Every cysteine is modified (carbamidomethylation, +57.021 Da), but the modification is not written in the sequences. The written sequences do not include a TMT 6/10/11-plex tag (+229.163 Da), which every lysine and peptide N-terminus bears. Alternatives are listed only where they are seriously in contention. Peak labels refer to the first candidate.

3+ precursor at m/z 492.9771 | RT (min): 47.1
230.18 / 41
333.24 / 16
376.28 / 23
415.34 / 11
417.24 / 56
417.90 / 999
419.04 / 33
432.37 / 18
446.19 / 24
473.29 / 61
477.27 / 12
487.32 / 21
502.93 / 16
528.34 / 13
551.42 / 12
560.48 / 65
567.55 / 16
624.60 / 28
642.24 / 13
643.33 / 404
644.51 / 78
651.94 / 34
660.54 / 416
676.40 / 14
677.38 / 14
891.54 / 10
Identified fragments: no ion series assigned
Sequences that fit: none found

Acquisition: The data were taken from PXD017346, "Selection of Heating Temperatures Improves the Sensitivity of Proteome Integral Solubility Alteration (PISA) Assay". The analysed material came from Homo sapiens. Sample details: material: cell line lysate. Enzyme: trypsin. Run on Orbitrap Fusion, fragmented with CID. Fragment masses are of low resolution, good to about 0.5 m/z.